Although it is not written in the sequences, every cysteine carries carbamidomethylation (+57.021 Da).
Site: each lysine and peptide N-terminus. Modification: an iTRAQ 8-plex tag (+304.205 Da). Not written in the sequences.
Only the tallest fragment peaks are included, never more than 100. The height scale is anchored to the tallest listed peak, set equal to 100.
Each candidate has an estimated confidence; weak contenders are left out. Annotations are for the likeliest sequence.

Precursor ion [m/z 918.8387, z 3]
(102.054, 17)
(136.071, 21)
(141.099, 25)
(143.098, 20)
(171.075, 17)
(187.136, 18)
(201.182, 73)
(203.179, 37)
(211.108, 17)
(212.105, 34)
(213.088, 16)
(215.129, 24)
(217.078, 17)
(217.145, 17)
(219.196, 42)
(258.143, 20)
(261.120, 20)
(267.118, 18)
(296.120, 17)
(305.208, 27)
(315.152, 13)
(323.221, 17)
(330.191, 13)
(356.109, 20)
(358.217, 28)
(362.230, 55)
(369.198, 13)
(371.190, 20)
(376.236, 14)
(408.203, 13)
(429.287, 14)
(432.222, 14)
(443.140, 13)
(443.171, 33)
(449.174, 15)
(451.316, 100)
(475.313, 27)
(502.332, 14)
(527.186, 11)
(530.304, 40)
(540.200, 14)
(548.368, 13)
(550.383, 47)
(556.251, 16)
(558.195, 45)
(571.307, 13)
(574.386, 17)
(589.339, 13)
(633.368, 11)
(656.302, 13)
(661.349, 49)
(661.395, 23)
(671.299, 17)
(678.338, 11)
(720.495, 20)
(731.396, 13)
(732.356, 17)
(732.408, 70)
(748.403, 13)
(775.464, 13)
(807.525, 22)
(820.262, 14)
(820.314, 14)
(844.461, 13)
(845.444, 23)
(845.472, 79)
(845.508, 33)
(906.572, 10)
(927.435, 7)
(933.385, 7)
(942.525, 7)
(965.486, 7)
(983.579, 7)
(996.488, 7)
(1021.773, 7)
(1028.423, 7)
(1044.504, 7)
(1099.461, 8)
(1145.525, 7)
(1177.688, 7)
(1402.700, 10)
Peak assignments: y(1) +K 451.32; y(2) +V 550.38; y(4) +AV 720.50; y(5) +S 807.53; b(1) +G 362.23; b(5) 732.41; b(6) +L 845.47; b(7) +P 942.53; b(11) 1402.70; a(3) 502.33; int VSA 258.14; E immonium 102.05
Best match: GPAMALPSEEDFDALVSAVVK
Assignment confidence: 0.90
Also possible: none
Modifications: only the fixed ones; Molecular formula: C109[13C]14H200N28[15N]2O38S; Precursor mass error: +6.2 ppm; Measured neutral mass: 2753.494 Da; Order not shown by the fragments: P2-A5, S8-D11, F12-V16, A18-V19

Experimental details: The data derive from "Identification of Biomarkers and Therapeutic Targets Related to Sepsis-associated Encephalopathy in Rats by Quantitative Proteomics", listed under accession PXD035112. Sample organism: Rattus norvegicus. Whole brains (3 pooled per tube) lysed in SDS buffer, reduced, alkylated, trypsin digested, iTRAQ 8-plex labelled, high-pH reversed-phase fractionated into 12 fractions, nano-LC C18 with data-dependent acquisition on a TripleTOF 5600. Sample details: strain: Sprague-Dawley; material: whole brain tissue; time: 24 h after surgery; mixed groups: cecal ligation and puncture sepsis and sham surgery. Proteolysis: trypsin. Acquisition was done on TripleTOF 5600.